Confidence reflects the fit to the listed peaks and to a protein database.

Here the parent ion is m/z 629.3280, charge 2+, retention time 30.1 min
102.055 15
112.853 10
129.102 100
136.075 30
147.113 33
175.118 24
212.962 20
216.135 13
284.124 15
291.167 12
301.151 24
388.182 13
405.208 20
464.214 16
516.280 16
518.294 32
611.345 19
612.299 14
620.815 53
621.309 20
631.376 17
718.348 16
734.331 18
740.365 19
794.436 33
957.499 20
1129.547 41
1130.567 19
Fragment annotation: 147.113 y1, 291.167 y3, 405.208 y4, 518.294 y5, 631.376 y6, 794.436 y7, 957.499 y8, 1129.547 y10, 301.151 b3, 464.214 b4, 740.365 b6, 129.102 y1-H2O, 216.135 y2-H2O, 388.182 y4-NH3, 284.124 b3-NH3, 620.815 prec-NH3^2, 136.075 Y immonium
Assignment: KGDYYIINGSK
How sure: 0.99
PTMs: none; Elemental formula: C57H88N14O18; Precursor mass error: +1.1 ppm; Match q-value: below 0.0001; Source protein: Short/branched chain specific acyl-CoA dehydrogenase, mitochondrial (ACADSB, Q5EAD4); Order taken from the database: G2-D3, G9-S10

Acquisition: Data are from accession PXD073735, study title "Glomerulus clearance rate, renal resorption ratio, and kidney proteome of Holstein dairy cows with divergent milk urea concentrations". The material is from Bos taurus. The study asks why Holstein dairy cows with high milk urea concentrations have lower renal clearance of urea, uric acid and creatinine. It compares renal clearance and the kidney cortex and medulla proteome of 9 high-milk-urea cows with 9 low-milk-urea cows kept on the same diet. The sample: strain: German Holstein; material: kidney cortex and medulla; medium: total mixed ration, 15% crude protein. Digestion protease: trypsin. Measured on Q Exactive HF.